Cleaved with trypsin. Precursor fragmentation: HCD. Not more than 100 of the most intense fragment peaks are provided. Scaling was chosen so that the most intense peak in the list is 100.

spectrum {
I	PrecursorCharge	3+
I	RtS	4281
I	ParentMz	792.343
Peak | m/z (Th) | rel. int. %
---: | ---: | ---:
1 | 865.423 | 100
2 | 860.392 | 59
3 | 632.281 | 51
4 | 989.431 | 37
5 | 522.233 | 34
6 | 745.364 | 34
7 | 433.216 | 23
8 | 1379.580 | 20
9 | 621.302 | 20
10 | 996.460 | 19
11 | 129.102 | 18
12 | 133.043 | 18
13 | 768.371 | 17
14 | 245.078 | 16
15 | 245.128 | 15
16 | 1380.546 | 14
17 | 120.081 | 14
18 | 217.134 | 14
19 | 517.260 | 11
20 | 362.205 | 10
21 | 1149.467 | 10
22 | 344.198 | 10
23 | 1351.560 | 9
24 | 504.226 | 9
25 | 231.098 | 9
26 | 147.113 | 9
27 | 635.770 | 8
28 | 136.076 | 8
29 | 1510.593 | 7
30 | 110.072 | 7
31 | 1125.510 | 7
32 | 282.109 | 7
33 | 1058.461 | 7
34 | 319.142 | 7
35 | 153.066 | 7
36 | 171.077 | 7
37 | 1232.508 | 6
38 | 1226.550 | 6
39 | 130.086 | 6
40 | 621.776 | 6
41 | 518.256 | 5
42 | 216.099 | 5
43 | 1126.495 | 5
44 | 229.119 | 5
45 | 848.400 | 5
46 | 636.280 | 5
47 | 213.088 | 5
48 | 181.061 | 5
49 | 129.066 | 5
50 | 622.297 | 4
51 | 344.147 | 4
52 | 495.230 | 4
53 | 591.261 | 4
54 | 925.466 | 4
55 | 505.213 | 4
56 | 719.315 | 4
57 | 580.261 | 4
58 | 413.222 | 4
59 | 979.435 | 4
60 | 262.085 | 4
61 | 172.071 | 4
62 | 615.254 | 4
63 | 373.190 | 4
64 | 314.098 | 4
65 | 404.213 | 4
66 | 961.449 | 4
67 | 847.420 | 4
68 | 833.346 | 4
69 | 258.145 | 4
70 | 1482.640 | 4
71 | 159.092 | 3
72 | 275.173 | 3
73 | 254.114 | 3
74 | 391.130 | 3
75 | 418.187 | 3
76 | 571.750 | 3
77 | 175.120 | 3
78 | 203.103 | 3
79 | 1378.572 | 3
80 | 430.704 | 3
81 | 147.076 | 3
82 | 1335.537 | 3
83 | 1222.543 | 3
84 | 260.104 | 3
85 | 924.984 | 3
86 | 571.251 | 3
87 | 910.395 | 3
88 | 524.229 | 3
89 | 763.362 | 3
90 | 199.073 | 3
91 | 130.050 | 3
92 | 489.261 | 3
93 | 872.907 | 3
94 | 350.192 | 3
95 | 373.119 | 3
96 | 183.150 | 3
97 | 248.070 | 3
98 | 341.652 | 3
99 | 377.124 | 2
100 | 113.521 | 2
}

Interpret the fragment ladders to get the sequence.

For precursor m/z 792.343 and charge 3+: neutral mass 2374.007 Da.

y series, reading in from the C-terminus, initial value water plus a proton (19.018):
y1 147.113: +128.095 = K
y2 275.173: +128.060 = Q
y3 362.205: +87.032 = S
y4 522.233: +160.028 = C(+57.02)
y5 621.302: +99.069 = V
y6 768.371: +147.069 = F
y7 865.423: +97.052 = P
y8 996.460: +131.037 = M
y9 1125.510: +129.050 = E
y10 1226.550: +101.040 = T
Remaining mass between the last y ion and MH+: 1148.46 = a stretch that the mass alone does not identify

b series, N-terminal residue first, counted from a proton (1.007):
b 418.187: +417.180 = a stretch that the mass alone does not identify
b 517.260: +99.073 = V
b 632.281: +115.021 = D
b 745.364: +113.083 = L/I
b 860.392: +115.028 = D
b 989.431: +129.039 = E
b 1149.467: +160.036 = C(+57.02)
b 1510.593: +361.126 = a stretch that the mass alone does not identify

What the steps support is (417.180 Da)VDLDEC[+57.0215]TEMPFVC[+57.0215]SQK; they leave the rest open. L is written for L/I.

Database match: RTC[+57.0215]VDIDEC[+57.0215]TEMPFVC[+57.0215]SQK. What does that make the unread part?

417.180 = RTC[+57.0215] (calculated 417.179)
Total: 2374.006 Da calculated, 2374.007 Da from the precursor.

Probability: 0.99
Peak labels:
ion	m/z
imm F	120.081
y1-H2O	129.102
y1-NH3	130.086
imm C(cam)	133.043
y1	147.113
TE-CO internal	203.103
TE-H2O internal	213.088
SQ internal	216.099
PF-CO internal	217.134
DI internal	229.119
TE internal	231.098
DE internal	245.078
PF internal	245.128
C[+57.0215]S internal	248.070
y2-NH3	258.145
C[+57.0215]V internal	260.104
TC[+57.0215] internal	262.085
y2	275.173
DID internal	344.147
y3-H2O	344.198
y3	362.205
EC[+57.0215]T-H2O internal	373.119
b6²⁺	373.190
EC[+57.0215]T internal	391.130
b3	418.187
b7²⁺	430.704
y7²⁺	433.216
a4	489.261
b8²⁺	495.230
y4-H2O	504.226
y4-NH3	505.213
b4	517.260
y4	522.233
PFVC[+57.0215]S internal	591.261
b5-NH3	615.254
y5	621.302
b5	632.281
PFVC[+57.0215]SQ internal	719.315
b6	745.364
y6	768.371
y7-H2O	847.420
y7-NH3	848.400
b7	860.392
y7	865.423
y16²⁺	979.435
b8	989.431
y8	996.460
y9	1125.510
b9	1149.467
y10	1226.550
b10-H2O	1232.508
a11	1351.560
b11	1379.580
b12	1510.593